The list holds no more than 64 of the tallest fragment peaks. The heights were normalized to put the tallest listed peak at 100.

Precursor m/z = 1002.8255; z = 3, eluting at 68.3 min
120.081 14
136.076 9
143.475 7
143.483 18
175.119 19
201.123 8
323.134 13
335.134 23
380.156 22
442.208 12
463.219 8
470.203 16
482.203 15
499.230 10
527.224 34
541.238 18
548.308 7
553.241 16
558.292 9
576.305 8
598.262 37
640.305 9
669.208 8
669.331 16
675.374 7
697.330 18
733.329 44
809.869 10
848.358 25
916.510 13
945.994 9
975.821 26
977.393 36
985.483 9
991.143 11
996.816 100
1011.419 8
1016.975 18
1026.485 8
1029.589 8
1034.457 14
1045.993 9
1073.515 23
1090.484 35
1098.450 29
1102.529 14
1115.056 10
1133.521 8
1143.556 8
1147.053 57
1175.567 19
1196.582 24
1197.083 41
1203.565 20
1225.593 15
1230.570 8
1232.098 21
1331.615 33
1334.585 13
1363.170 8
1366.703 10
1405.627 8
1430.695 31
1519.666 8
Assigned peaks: no ion series assigned
What it could be: none found
Precursor neutral mass: 3005.455 Da

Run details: Sampled organism(s): Caenorhabditis elegans. Recorded for this sample: treatment: BS3 cross-linking; dose: 0.5 mM BS3; extract: in-gel trypsin digest of cross-linked bands. Proteolysis was carried out with trypsin. Instrument used: Orbitrap Ascend.